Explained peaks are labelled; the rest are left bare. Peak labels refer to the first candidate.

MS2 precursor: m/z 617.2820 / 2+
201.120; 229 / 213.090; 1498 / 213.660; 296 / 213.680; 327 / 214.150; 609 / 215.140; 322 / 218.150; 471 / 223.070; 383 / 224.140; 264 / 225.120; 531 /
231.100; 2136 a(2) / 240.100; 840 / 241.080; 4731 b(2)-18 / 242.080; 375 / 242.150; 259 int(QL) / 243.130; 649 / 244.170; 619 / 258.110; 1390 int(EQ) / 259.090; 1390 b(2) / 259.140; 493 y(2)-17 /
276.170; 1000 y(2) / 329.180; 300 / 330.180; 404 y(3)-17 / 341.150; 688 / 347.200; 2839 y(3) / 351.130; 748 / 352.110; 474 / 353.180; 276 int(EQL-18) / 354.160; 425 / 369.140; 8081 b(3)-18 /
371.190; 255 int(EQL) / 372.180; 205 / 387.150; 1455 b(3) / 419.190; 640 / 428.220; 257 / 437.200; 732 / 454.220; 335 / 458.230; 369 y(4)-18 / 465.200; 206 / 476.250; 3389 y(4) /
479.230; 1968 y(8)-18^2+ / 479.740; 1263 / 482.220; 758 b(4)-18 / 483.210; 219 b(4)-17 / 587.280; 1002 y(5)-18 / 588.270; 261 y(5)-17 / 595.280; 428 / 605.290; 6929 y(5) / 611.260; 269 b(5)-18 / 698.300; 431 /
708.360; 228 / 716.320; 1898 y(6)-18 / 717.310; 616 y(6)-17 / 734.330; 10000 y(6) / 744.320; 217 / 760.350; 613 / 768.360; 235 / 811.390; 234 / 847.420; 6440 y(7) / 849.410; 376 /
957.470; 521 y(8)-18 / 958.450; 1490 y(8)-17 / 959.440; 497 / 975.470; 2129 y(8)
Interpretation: EEQLEEEATR - near certain
Modifications: none | Chemical formula: C49H80N14O23 | Theoretical neutral mass: 1232.5521 Da | Precursor error: -2.1 ppm | Cleavages seen: 7 of 9 | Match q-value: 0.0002 | Observed mass: 1232.549 Da | Specificity: one end was not made by the enzyme | Residues whose order the peaks leave open: T9-R10

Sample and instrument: The sample comes from Rattus norvegicus. Digestion: trypsin. Instrument | Q Exactive HF-X.